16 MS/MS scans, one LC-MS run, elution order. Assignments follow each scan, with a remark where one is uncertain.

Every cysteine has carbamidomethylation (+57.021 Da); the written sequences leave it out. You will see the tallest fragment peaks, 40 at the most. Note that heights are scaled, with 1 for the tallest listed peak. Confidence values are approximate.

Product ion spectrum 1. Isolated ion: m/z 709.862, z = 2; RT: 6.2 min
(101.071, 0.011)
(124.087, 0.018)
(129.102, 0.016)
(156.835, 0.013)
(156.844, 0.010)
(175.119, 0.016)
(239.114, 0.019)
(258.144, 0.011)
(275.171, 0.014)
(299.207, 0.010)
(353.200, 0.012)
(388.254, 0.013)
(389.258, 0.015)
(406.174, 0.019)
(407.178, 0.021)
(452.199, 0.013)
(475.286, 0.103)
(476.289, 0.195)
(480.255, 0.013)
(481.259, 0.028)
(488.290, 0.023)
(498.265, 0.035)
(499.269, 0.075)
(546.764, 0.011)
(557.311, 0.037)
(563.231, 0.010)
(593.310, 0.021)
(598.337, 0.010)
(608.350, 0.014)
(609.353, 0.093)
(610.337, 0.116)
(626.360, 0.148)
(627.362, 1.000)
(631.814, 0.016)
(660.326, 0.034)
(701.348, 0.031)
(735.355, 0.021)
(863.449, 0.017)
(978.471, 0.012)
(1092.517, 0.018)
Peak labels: a2 at 129.10, y1 at 175.12, y9^2 at 546.76, y11^2 at 631.81, y12^2 at 660.33, precursor-NH3^2 at 701.35, y6 at 735.36, y7 at 863.45, y8 at 978.47, y9 at 1092.52
Sequences that fit:
1. VGGLNDKNCTGKR (prob. 90%)
Bond coverage: 7 of 12 | From protein: NAD(P)H oxidoreductase RTN4IP1, mitochondrial (RTN4IP1, Q8WWV3) | Neutral mass: 1417.709 Da

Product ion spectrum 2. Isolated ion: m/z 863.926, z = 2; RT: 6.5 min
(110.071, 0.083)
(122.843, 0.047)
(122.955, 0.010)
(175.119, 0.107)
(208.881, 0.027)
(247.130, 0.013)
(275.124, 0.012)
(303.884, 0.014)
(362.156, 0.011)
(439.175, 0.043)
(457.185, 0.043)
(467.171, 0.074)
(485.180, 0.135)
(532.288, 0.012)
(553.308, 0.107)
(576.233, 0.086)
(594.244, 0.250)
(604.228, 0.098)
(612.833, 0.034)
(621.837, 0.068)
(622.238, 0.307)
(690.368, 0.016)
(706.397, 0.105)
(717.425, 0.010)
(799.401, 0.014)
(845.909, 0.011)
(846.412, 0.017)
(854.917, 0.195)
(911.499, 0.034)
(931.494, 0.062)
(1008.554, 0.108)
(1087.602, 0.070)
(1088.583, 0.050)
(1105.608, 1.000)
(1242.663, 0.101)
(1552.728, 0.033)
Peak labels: H immonium at 110.07, y1 at 175.12, internal-HH-CO at 247.13, internal-HH at 275.12, internal-SHH at 362.16, a4 at 457.19, b4-H2O at 467.17, b4 at 485.18, y10^2 at 553.31, a5 at 594.24, b5-H2O at 604.23, y11-H2O^2 at 612.83, y11^2 at 621.84, b5 at 622.24, y12^2 at 690.37, y6 at 717.43, y14^2 at 799.40, precursor-H2O^2 at 854.92, y8 at 911.50, y9 at 1008.55, y10-H2O at 1087.60, y10-NH3 at 1088.58, y10 at 1105.61, y11 at 1242.66, b14 at 1552.73
Sequences that fit:
1. EMSHHPPGHTVVKDR (prob. 99%)
Bond coverage: 8 of 14 | From protein: Sarcoplasmic reticulum histidine-rich calcium-binding protein (HRC, P23327) | Neutral mass: 1725.837 Da

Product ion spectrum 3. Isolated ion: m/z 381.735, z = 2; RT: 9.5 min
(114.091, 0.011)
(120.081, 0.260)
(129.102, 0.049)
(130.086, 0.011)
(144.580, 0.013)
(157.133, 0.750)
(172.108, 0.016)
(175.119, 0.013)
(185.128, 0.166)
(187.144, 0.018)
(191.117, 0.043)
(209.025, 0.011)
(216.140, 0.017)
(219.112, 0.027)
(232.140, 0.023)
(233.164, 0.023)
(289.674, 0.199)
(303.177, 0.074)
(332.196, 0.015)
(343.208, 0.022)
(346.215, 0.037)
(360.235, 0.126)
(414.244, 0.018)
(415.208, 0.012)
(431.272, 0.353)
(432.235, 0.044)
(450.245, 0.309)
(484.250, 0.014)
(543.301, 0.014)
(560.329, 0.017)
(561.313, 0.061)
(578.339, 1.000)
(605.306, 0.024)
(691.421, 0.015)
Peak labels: F immonium at 120.08, y1-H2O at 129.10, y1-NH3 at 130.09, a2 at 157.13, b2 at 185.13, internal-FA-CO at 191.12, y4^2 at 216.14, internal-FA at 219.11, y5^2 at 289.67, b3 at 332.20, y3-NH3 at 343.21, y6^2 at 346.22, y3 at 360.24, y4-NH3 at 414.24, y4 at 431.27, internal-FAGR at 432.24, y5-NH3 at 561.31, y5 at 578.34, y6 at 691.42
Sequences that fit:
1. AIFAGRK (prob. 98%)
Bond coverage: 4 of 6 | From protein: Beta-enolase (ENO3, P13929) | Neutral mass: 761.455 Da

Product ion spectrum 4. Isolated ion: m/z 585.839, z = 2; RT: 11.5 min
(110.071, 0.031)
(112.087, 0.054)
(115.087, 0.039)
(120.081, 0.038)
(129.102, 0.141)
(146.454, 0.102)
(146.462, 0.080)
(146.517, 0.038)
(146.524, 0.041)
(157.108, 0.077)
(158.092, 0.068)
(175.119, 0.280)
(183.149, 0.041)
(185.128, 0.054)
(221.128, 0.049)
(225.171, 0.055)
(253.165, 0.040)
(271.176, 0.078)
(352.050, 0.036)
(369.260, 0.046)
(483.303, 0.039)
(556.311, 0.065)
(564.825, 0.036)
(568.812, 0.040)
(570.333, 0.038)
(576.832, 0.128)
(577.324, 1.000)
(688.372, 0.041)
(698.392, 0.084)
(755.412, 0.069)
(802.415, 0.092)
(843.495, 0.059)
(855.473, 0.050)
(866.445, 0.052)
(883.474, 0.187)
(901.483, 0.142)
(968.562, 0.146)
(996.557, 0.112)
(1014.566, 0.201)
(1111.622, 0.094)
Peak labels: R-NH3 immonium at 112.09, y1-H2O at 157.11, y1-NH3 at 158.09, y1 at 175.12, b2-NH3 at 253.17, y2-NH3 at 271.18, b3 at 369.26, b4 at 483.30, b5 at 570.33, precursor-H2O^2 at 576.83, precursor-NH3^2 at 577.32, y6 at 688.37, b6 at 698.39, b7 at 755.41, y7 at 802.42, a8 at 855.47, b8-NH3 at 866.45, b8 at 883.47, y8 at 901.48, a9 at 968.56, b9 at 996.56, y9 at 1014.57
Sequences that fit:
1. RLVNSQGQLR (prob. 99%)
Bond coverage: 9 of 9 | From protein: Haloacid dehalogenase-like hydrolase domain-containing 5 (HDHD5, Q9BXW7) | Neutral mass: 1169.663 Da

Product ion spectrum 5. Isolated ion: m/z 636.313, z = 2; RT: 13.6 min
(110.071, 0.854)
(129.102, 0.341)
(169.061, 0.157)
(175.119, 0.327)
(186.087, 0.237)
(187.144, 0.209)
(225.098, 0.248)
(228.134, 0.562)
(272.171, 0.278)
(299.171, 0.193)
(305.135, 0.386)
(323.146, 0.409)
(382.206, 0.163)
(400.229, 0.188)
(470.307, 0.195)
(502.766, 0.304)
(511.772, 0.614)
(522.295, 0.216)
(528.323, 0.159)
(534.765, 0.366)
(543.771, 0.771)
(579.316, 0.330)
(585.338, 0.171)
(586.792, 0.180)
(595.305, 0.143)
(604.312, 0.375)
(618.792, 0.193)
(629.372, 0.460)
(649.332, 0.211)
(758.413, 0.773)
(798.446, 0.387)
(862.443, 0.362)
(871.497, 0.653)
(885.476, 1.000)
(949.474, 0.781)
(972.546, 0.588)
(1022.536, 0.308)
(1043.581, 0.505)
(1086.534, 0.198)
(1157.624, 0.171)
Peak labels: H immonium at 110.07, b2-NH3 at 169.06, y1 at 175.12, b2 at 186.09, b3-H2O at 305.14, b3 at 323.15, y4-CH4SO at 470.31, y9-CH4SO^2 at 511.77, y9-H2O^2 at 534.77, y9^2 at 543.77, y5-CH4SO at 585.34, precursor-CH4SO^2 at 604.31, y5 at 649.33, y7-CH4SO at 798.45, y7 at 862.44, y8-CH4SO at 885.48, y8 at 949.47, y9-CH4SO at 1022.54, y9 at 1086.53
Sequences that fit:
1. GQHSNVDM(+15.99)LVR (prob. 99%)
Bond coverage: 5 of 10 | From protein: 4'-phosphopantetheine phosphatase (PANK4, Q9NVE7) | Neutral mass: 1270.611 Da

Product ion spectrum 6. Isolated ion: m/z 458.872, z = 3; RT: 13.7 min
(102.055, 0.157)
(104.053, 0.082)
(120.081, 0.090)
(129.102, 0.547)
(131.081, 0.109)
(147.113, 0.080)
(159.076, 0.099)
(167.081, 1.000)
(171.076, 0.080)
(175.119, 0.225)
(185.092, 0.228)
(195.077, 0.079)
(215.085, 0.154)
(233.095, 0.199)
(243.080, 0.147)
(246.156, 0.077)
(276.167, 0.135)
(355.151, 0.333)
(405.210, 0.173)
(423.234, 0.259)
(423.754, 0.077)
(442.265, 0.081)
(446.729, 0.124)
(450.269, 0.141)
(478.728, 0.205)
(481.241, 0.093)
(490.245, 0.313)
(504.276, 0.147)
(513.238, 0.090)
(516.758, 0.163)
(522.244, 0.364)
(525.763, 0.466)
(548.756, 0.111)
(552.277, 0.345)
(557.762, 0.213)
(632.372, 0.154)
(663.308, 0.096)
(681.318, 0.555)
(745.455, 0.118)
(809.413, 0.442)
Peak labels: a1 at 102.06, M immonium at 104.05, F immonium at 120.08, internal-AS-CO at 131.08, internal-AS at 159.08, y1 at 175.12, a2 at 233.10, b2-H2O at 243.08, y2 at 276.17, y6^2 at 405.21, y3 at 423.23, y7-CH4SO^2 at 446.73, y7^2 at 478.73, y8-CH4SO^2 at 490.25, y8-H2O^2 at 513.24, y8^2 at 522.24, y9-CH4SO^2 at 525.76, y9-H2O^2 at 548.76, y4 at 552.28, y9^2 at 557.76, y5-H2O at 663.31, y5 at 681.32, y6 at 809.41
Sequences that fit:
1. EMASM(+15.99)KEEFTR (prob. 99%)
Bond coverage: 9 of 10 | From protein: Myosin-7 (MYH7, P12883) | Neutral mass: 1373.594 Da

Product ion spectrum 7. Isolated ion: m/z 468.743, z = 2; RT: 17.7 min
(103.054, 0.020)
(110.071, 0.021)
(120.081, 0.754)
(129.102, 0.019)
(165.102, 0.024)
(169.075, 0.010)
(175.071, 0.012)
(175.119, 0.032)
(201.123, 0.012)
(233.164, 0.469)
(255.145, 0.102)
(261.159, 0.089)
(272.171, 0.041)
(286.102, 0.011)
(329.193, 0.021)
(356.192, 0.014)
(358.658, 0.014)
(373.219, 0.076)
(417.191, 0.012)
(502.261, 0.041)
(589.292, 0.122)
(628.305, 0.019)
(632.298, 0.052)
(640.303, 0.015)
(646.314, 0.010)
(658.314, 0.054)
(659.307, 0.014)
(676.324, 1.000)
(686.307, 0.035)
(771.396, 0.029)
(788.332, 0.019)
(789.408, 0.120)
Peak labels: F immonium at 120.08, internal-SS at 175.07, y1 at 175.12, internal-LS at 201.12, a2 at 233.16, y2-NH3 at 255.15, b2 at 261.16, y2 at 272.17, y3-NH3 at 356.19, y3 at 373.22, y4 at 502.26, y5 at 589.29, y6-H2O at 658.31, y6 at 676.32, y7-H2O at 771.40, y7 at 789.41
Sequences that fit:
1. FLSSETPR (prob. 99%)
Bond coverage: 7 of 7 | From protein: Malonate--CoA ligase ACSF3, mitochondrial (ACSF3, Q4G176) | Neutral mass: 935.471 Da

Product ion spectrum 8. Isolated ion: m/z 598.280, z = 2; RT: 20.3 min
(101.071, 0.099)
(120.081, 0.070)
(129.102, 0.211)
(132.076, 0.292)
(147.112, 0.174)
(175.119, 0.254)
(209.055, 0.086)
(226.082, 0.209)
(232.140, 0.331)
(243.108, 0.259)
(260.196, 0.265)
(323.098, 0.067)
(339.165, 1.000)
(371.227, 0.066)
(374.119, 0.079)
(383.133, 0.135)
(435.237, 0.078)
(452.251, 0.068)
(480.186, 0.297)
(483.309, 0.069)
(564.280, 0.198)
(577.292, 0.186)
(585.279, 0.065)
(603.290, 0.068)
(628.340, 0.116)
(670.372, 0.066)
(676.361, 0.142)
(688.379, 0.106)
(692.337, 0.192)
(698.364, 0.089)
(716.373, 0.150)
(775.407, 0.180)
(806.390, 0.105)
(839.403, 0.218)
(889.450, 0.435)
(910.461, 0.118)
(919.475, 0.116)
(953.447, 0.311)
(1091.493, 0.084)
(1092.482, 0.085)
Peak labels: Q immonium at 101.07, F immonium at 120.08, y1 at 175.12, b2-NH3 at 226.08, b2 at 243.11, y3 at 435.24, y4 at 564.28, y5-CH4SO at 628.34, y5 at 692.34, y6-CH4SO at 775.41, y6 at 839.40, y7-CH4SO at 889.45, y7 at 953.45
Sequences that fit:
1. NQNFQEM(+15.99)LR (prob. 99%)
Bond coverage: 6 of 8 | From protein: Protein unc-45 homolog B (UNC45B, Q8IWX7) | Neutral mass: 1194.545 Da

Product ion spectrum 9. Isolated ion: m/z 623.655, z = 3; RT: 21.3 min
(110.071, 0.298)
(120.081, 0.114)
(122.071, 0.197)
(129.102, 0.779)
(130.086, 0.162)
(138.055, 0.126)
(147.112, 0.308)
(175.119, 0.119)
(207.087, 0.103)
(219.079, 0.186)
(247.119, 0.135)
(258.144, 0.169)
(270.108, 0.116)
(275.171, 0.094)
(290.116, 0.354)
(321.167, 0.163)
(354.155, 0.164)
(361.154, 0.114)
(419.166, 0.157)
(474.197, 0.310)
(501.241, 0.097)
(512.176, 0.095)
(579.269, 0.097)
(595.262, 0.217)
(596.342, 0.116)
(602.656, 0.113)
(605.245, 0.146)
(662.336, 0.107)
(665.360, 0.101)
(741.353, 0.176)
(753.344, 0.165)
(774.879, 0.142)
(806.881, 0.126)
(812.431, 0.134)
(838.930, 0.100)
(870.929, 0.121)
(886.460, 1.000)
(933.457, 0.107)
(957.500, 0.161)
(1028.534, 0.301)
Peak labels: H immonium at 110.07, F immonium at 120.08, b2^2 at 129.10, y1-NH3 at 130.09, y1 at 147.11, y2-NH3 at 258.14, y2 at 275.17, y6 at 665.36, b13^2 at 741.35, y14-CH4SO^2 at 774.88, y14^2 at 806.88, y7 at 812.43, y15-CH4SO^2 at 838.93, y15^2 at 870.93
Sequences that fit:
1. KKALSNM(+15.99)MHFGGYIQK (prob. 45%)
2. KKALSNMM(+15.99)HFGGYIQK (prob. 40%)
From protein: Troponin T, cardiac muscle (TNNT2, P45379) | Neutral mass: 1867.943 Da

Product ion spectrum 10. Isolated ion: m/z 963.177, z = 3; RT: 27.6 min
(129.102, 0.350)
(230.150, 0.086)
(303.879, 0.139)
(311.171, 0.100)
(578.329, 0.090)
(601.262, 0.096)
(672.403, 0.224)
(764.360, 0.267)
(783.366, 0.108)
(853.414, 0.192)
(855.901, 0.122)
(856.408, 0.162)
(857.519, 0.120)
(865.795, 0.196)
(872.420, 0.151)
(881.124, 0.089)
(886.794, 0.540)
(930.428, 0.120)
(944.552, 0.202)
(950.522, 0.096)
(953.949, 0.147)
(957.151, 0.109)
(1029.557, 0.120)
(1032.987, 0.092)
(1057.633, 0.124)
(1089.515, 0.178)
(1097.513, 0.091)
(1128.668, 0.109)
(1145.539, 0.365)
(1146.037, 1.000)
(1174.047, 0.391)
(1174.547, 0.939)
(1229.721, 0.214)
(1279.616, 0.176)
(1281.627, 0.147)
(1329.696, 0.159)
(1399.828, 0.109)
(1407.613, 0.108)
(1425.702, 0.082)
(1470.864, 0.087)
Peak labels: y1-H2O at 129.10, b2 at 230.15, internal-PQDM(+15.99)I at 601.26, y6 at 672.40, b16-H2O^2 at 764.36, y8 at 857.52, y27^3 at 886.79, y9 at 944.55, y20^2 at 950.52, y22^2 at 1029.56, y10 at 1057.63, y11 at 1128.67, y12 at 1229.72, y27^2 at 1329.70, y14 at 1399.83, y15 at 1470.86
Sequences that fit:
1. TKPQDM(+15.99)ISAGGESVAGITAISGKPGDKKK (prob. 90%)
Bond coverage: 11 of 28 | From protein: Calpastatin (CAST, P20810) | Neutral mass: 2886.509 Da

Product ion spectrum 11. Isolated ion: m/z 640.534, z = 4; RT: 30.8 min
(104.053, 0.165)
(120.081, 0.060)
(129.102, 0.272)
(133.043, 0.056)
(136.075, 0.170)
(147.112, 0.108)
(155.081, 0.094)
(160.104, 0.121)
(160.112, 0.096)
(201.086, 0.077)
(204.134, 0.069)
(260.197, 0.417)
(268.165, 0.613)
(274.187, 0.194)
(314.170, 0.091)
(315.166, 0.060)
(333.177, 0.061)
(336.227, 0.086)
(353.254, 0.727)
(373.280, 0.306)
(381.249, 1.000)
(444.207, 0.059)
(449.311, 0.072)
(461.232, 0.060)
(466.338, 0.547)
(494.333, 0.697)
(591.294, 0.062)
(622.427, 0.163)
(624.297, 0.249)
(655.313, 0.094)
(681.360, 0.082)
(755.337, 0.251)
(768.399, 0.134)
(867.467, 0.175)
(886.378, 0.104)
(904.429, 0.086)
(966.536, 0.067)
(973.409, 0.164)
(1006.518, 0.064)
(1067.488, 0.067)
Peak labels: M immonium at 104.05, F immonium at 120.08, y1-H2O at 129.10, C(cam) immonium at 133.04, Y immonium at 136.08, y1 at 147.11, y2 at 204.13, y3-H2O at 315.17, y3 at 333.18, y4-NH3 at 444.21, y4 at 461.23, b10^2 at 591.29, y5 at 624.30, b5 at 681.36, y6 at 755.34, y7 at 886.38, y8 at 973.41
Sequences that fit:
1. KELFYKADGESCSASMMYQEGK (prob. 90%)
Bond coverage: 10 of 21 | From protein: Antithrombin-III (SERPINC1, P01008) | Neutral mass: 2558.107 Da

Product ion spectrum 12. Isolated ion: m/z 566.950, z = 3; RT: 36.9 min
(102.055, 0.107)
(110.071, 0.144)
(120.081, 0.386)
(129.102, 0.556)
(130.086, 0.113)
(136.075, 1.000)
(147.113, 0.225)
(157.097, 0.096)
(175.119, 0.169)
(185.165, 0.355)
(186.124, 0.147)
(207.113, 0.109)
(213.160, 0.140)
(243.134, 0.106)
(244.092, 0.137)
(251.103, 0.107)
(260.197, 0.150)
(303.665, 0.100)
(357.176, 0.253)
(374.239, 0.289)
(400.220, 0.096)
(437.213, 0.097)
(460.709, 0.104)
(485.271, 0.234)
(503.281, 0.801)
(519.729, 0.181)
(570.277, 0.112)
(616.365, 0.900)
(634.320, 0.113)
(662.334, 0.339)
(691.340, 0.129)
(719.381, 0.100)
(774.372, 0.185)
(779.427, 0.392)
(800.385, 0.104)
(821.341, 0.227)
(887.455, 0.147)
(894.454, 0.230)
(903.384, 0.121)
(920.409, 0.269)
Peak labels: E immonium at 102.06, F immonium at 120.08, a2 at 129.10, y1-NH3 at 130.09, Y immonium at 136.08, y1 at 147.11, b2 at 157.10, internal-GK at 186.12, internal-IE at 243.13, internal-EN at 244.09, y2 at 260.20, internal-IEN at 357.18, y3 at 374.24, b4 at 400.22, b9^2 at 460.71, y4-H2O at 485.27, y4 at 503.28, y5 at 616.37, b6 at 634.32, b7 at 691.34, y6 at 779.43, y14^2 at 800.39, y7 at 894.45, b9-NH3 at 903.38, b9 at 920.41
Sequences that fit:
1. VGKDSFGNDYIENLK (prob. 99%)
Bond coverage: 12 of 14 | From protein: Ribokinase (RBKS, Q9H477) | Neutral mass: 1697.828 Da

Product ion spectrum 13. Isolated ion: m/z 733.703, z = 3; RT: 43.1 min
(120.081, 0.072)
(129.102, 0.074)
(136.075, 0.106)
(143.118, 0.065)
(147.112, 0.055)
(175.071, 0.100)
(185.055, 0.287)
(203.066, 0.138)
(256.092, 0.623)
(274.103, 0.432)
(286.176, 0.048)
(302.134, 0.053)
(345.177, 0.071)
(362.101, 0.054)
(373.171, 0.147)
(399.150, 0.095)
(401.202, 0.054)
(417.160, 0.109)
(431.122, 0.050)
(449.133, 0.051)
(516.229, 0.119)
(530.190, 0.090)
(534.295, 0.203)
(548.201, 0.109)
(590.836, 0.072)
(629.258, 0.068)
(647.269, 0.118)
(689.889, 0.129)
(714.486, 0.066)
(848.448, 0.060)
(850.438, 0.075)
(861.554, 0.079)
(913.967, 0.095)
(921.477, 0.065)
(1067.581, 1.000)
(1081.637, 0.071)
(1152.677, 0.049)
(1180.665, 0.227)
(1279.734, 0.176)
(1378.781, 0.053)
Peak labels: y1-H2O at 129.10, y1 at 147.11, a2 at 175.07, b2-H2O at 185.06, b2 at 203.07, b3-H2O at 256.09, b3 at 274.10, internal-SVV at 286.18, internal-DSV at 302.13, a4 at 345.18, internal-MDD at 362.10, b4 at 373.17, internal-DSVV at 401.20, internal-DDSV at 417.16, internal-MDDS at 449.13, y10^2 at 534.30, y11^2 at 590.84, y16^2 at 848.45, y17^2 at 913.97, y10 at 1067.58, y11 at 1180.67, y12 at 1279.73
Sequences that fit:
1. DSAVMDDSVVIPSHQVSTLAK (prob. 90%)
Bond coverage: 8 of 20 | From protein: Ankyrin-2 (ANK2, Q01484) | Neutral mass: 2198.087 Da

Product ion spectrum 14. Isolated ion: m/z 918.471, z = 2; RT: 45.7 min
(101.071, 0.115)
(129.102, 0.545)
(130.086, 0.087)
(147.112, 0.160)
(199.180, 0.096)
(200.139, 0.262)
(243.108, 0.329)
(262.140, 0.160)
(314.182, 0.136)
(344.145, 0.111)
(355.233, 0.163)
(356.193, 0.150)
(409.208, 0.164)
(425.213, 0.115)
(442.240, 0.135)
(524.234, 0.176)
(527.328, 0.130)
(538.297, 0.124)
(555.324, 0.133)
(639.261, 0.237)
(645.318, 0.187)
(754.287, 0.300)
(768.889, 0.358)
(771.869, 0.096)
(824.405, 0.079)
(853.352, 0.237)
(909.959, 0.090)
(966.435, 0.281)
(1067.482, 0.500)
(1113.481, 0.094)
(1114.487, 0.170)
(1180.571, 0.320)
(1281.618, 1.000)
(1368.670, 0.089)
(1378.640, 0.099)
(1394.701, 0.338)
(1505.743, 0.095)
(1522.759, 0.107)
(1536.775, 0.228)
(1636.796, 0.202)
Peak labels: Q immonium at 101.07, y1-H2O at 129.10, y1-NH3 at 130.09, y1 at 147.11, b2 at 200.14, internal-NQ at 243.11, y2 at 262.14, b3 at 314.18, internal-NQI at 356.19, y3 at 409.21, b4-NH3 at 425.21, b4 at 442.24, y4 at 524.23, a5 at 527.33, b5-NH3 at 538.30, b5 at 555.32, y5 at 639.26, y6 at 754.29, y7 at 853.35, precursor-NH3^2 at 909.96, y8 at 966.44, y9 at 1067.48, y10 at 1180.57, y11 at 1281.62, y12 at 1394.70, y13-NH3 at 1505.74, y13 at 1522.76, y14 at 1636.80
Sequences that fit:
1. AKNQITLTLVDDDFDK (prob. 99%)
Bond coverage: 14 of 15 | From protein: Myomesin-3 (MYOM3, Q5VTT5) | Neutral mass: 1834.927 Da

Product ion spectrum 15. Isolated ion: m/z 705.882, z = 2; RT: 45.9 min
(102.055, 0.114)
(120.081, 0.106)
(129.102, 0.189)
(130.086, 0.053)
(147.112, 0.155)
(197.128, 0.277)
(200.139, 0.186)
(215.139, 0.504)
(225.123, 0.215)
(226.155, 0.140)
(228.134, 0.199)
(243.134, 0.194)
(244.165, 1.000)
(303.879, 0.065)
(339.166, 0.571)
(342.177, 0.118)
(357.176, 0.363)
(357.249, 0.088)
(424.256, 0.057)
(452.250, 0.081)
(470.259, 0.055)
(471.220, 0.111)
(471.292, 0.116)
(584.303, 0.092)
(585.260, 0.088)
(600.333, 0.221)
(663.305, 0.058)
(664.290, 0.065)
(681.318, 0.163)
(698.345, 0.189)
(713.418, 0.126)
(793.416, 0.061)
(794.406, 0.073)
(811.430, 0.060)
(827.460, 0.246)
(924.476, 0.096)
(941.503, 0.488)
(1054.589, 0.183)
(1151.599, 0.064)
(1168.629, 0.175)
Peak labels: a1 at 102.06, y1-H2O at 129.10, y1-NH3 at 130.09, y1 at 147.11, internal-LN-CO at 200.14, a2 at 215.14, b2-H2O at 225.12, y2-H2O at 226.16, internal-LN at 228.13, b2 at 243.13, y2 at 244.17, b3-H2O at 339.17, internal-NLN at 342.18, b3 at 357.18, y3 at 357.25, b4-H2O at 452.25, b4 at 470.26, internal-NNIE at 471.22, y4 at 471.29, b5 at 584.30, y5 at 600.33, b6-NH3 at 681.32, b6 at 698.35, y6 at 713.42, b7-H2O at 793.42, b7-NH3 at 794.41, b7 at 811.43, y7 at 827.46, y8-NH3 at 924.48, y8 at 941.50, y9 at 1054.59, y10-NH3 at 1151.60, y10 at 1168.63
Sequences that fit:
1. ELNLNNIENIPK (prob. 99%)
Bond coverage: 10 of 11 | From protein: Leiomodin-3 (LMOD3, Q0VAK6) | Neutral mass: 1409.749 Da

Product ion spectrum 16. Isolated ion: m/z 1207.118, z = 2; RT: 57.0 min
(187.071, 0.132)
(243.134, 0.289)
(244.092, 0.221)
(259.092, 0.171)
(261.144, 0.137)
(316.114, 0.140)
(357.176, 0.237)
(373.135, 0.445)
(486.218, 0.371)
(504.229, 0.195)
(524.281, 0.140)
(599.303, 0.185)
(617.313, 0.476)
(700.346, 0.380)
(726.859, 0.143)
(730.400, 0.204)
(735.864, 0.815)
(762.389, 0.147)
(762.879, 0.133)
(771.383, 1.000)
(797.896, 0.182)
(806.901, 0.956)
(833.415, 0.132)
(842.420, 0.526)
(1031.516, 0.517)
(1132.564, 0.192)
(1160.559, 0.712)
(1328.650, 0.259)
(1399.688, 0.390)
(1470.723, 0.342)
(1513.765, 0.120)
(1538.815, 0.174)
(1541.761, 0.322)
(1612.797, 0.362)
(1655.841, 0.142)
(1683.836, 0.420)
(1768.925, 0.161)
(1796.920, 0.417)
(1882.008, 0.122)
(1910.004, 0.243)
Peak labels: internal-GE at 187.07, y2-H2O at 243.13, internal-GGE at 244.09, internal-EE at 259.09, y2 at 261.14, internal-GEE at 316.11, internal-LGGE at 357.18, internal-GGEE at 373.14, y5-H2O at 486.22, y5 at 504.23, y6-H2O at 599.30, y6 at 617.31, b13^2 at 700.35, b14-H2O^2 at 726.86, y7 at 730.40, b14^2 at 735.86, b15^2 at 771.38, b16-H2O^2 at 797.90, b16^2 at 806.90, b17-H2O^2 at 833.42, b17^2 at 842.42, b9 at 1031.52, b23-H2O^2 at 1132.56, b10 at 1160.56, b12 at 1328.65, b13 at 1399.69, b14 at 1470.72, a15 at 1513.77, y16 at 1538.82, b15 at 1541.76, b16 at 1612.80, a17 at 1655.84, b17 at 1683.84, a18 at 1768.93, b18 at 1796.92, a19 at 1882.01, b19 at 1910.00
Sequences that fit:
1. SLTEEMALREPAAAAAALLGGEEI (prob. 99%)
Bond coverage: 12 of 23 | From protein: Dickkopf-related protein 3 (DKK3, Q9UBP4) | Neutral mass: 2412.221 Da

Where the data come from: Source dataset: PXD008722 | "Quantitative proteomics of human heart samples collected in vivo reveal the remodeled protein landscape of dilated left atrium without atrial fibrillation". Sample: Homo sapiens. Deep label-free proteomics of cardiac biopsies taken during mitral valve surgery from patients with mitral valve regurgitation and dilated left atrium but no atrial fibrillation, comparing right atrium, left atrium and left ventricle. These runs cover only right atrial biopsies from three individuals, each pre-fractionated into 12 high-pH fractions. Tissue homogenized, TCA precipitated, reduced/alkylated, Lys-C/trypsin in-solution digest, C18 SepPak desalting, high-pH reversed-phase prefractionation into 12 fractions; nano-LC C18 1 h gradient, Q Exactive HF, positive ESI, data-dependent Top12 HCD. The sample: material: right atrium biopsy; clinical group: mitral valve regurgitation; fraction: 8. The protein sample was treated with trypsin for digestion. Peptides were fragmented with HCD.